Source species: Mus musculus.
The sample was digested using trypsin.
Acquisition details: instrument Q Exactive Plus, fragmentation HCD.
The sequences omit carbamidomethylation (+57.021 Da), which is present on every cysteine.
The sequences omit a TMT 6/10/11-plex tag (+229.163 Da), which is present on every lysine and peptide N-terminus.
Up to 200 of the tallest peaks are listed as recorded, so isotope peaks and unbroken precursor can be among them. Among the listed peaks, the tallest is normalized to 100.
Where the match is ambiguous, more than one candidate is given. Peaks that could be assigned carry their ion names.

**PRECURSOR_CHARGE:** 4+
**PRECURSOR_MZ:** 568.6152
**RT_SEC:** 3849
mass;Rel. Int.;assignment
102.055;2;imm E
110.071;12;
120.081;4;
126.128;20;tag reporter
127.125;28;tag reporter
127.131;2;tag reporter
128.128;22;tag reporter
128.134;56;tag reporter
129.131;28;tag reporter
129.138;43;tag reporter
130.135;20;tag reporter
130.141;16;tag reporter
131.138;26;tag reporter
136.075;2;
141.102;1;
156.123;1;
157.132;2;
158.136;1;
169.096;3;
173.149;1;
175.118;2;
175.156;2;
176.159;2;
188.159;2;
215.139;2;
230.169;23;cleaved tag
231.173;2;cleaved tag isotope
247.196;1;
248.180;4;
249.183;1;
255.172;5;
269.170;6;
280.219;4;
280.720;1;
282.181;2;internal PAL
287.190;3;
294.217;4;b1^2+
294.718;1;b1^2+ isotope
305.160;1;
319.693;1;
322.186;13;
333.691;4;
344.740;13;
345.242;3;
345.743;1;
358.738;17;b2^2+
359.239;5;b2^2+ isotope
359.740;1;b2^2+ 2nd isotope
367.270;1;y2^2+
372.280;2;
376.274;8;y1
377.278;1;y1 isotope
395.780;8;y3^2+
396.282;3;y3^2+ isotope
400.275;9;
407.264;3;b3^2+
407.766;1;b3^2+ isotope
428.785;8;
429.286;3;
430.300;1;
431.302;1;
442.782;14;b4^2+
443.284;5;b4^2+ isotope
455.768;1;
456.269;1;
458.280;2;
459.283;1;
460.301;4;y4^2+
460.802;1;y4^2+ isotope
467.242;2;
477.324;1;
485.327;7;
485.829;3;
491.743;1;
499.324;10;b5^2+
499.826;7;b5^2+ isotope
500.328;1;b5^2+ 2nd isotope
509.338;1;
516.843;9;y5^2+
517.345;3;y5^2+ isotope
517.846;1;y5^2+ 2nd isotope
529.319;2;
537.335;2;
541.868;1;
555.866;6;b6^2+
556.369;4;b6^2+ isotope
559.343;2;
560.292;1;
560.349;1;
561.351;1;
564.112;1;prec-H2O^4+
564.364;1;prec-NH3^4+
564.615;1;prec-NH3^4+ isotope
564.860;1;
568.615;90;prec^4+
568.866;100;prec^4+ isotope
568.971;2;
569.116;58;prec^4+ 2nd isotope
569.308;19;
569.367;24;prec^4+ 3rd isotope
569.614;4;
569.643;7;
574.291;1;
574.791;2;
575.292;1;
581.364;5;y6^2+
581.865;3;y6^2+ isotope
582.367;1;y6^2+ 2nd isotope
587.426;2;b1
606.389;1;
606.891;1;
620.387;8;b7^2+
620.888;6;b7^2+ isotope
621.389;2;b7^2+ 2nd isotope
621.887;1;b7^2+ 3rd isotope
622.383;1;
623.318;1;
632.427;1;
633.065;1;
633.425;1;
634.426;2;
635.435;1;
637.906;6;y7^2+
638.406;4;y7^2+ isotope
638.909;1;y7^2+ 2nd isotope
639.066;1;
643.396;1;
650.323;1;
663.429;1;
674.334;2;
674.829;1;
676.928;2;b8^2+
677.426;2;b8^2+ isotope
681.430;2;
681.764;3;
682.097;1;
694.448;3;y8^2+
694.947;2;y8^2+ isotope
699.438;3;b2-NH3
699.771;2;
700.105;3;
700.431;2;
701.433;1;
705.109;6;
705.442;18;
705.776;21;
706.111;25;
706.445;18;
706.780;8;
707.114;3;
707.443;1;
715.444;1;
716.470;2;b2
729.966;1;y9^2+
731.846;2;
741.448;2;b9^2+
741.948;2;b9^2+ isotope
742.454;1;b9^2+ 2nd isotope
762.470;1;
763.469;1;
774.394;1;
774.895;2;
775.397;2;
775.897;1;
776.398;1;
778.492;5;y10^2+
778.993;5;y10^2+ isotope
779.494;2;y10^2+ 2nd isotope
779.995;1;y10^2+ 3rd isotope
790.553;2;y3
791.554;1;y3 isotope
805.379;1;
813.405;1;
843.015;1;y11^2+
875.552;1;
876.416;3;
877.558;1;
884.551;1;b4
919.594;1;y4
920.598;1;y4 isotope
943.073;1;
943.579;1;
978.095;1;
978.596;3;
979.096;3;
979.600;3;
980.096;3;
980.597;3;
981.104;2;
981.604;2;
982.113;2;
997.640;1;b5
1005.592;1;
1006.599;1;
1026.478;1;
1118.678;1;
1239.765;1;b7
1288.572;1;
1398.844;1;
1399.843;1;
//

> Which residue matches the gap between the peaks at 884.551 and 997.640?
The gap is 113.089, which matches leucine or isoleucine (L/I), residue mass 113.084.

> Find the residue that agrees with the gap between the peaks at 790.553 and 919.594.
The interval measures 129.041 and matches glutamate (E), residue mass 129.043.

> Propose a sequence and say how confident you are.
#1 KEPALLELEGKK (0.99)

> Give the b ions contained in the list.
b1, b2, b3, b4, b5, b6, b7, b8 and b9.

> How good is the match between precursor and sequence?
theoretical_mz=568.6169; error=-3.0 ppm.

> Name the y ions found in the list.
y1, y2, y3, y4, y5, y6, y7, y8, y9, y10 and y11.